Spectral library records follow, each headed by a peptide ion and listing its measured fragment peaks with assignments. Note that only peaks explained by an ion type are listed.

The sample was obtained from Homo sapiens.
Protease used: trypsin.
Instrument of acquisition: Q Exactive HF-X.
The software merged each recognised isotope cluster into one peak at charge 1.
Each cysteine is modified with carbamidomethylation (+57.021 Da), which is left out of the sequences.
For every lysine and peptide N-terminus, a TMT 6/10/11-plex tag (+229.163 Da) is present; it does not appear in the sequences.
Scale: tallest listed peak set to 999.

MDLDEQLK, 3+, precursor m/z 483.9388
101.071; 100 immonium Q
102.055; 210 immonium E
217.083; 28 int(DE-CO)
230.171; 354 tag ion
245.078; 52 int(DE)
245.184; 14 y(2)++
333.217; 55 a(1)
359.250; 23 y(1)-NH3
361.212; 103 b(1)
376.277; 999 y(1)
476.239; 805 b(2)
489.361; 503 y(2)
561.328; 49 a(3)
589.323; 241 b(3)
599.410; 69 y(3)-H2O
600.394; 144 y(3)-NH3
617.420; 45 y(3)
704.351; 697 b(4)
805.400; 60 a(5)
833.394; 110 b(5)
933.457; 22 a(6)
961.453; 30 b(6)
P(correct): 0.99

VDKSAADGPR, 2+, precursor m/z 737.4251
112.087; 16 immonium R-NH3
155.082; 12 int(GP)
158.093; 13 y(1)-NH3
175.119; 126 y(1)
230.171; 189 tag ion
255.146; 18 y(2)-NH3
272.172; 24 y(2)
301.244; 36 a(1)
311.183; 16 y(3)-H2O
312.167; 49 y(3)-NH3
329.194; 999 y(3)
329.239; 35 b(1)
427.195; 11 y(4)-NH3
444.266; 87 b(2)
673.328; 13 y(7)
728.421; 25 p-H2O++
801.524; 16 b(3)
888.558; 14 b(4)
931.601; 17 a(5)
959.595; 30 b(5)
1030.587; 150 y(8)
1127.653; 12 b(7)-H2O
1145.661; 423 b(7)
1202.681; 27 b(8)
1473.847; 839 p
P(correct): 0.99